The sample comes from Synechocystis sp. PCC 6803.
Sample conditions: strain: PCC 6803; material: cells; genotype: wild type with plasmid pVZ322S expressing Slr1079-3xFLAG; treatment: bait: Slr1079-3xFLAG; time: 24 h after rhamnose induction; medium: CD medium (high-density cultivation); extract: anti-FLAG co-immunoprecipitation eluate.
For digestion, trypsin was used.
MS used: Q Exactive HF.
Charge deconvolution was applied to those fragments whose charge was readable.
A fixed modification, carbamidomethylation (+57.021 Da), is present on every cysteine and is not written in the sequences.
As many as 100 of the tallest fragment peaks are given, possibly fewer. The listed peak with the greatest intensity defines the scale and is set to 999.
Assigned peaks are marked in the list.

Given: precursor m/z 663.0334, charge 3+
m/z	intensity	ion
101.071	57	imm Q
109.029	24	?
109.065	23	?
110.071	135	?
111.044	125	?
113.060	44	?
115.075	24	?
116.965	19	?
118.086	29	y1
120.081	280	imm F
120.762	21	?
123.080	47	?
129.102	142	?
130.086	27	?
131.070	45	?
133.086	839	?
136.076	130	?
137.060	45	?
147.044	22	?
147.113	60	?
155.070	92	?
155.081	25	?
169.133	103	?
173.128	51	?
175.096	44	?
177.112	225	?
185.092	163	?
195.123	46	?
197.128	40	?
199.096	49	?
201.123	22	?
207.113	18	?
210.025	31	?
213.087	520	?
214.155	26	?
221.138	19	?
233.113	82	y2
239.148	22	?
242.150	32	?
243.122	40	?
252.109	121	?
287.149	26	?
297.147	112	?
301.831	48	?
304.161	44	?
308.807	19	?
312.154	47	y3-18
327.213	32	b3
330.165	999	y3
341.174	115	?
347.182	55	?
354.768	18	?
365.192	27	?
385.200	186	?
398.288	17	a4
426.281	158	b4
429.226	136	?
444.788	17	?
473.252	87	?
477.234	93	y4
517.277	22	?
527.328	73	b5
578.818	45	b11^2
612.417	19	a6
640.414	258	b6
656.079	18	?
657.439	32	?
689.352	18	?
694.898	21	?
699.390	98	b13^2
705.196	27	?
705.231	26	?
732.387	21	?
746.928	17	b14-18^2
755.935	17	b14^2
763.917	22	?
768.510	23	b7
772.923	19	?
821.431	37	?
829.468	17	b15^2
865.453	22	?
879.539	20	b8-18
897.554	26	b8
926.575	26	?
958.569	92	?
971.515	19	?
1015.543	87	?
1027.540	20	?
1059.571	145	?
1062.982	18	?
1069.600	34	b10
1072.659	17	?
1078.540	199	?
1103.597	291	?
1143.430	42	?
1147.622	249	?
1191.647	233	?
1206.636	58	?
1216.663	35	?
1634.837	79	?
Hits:
- RAVVTLKEGDSIQLFPDV (prob. 99%)
Calculated mass: 1986.0786 Da; Intensity explained: 28%; Bond coverage: 13 of 17; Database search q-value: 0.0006; Precursor neutral mass: 1986.078 Da